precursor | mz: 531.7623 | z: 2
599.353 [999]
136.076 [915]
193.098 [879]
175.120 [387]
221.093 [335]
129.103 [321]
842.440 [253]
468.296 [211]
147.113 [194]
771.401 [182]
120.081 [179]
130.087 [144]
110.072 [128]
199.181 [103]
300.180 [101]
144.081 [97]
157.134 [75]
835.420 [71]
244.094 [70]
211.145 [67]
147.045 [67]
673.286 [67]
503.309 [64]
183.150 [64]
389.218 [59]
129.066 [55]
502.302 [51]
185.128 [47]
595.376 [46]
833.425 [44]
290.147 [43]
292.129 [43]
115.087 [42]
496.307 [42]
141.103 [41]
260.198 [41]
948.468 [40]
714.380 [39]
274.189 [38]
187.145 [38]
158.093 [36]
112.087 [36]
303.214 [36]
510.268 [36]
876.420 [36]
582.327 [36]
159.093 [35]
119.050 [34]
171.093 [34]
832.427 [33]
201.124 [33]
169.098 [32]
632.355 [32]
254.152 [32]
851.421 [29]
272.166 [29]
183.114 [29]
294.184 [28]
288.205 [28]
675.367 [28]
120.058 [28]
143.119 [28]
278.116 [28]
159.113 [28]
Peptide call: GYAGDPLVDR (very high, 99%)
Mods: none; Elemental formula: C46H71N13O16; Theoretical neutral mass: 1061.5142 Da; Matched intensity: 62%; Bond coverage: 8 of 9; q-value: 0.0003; Stretches of unproven order: G1-Y2
Fragment annotation: 175.12 is y1+ | 290.15 is y2+ | 389.22 is y3+ | 502.30 is y4+ | 599.35 is y5+ | 300.18 is y5++ | 714.38 is y6+ | 771.40 is y7+ | 842.44 is y8+ | 221.09 is b2+ | 292.13 is b3+ | 158.09 is y1-NH3+ | 582.33 is y5-NH3+ | 193.10 is a2+ | 129.07 is AG internal | 183.15 is PL-CO internal | 211.15 is PL internal | 244.09 is AGD internal | 112.09 is imm(R-NH3) | 136.08 is imm(Y)

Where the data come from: The protein sample was treated with trypsin for digestion. Frag. method: HCD.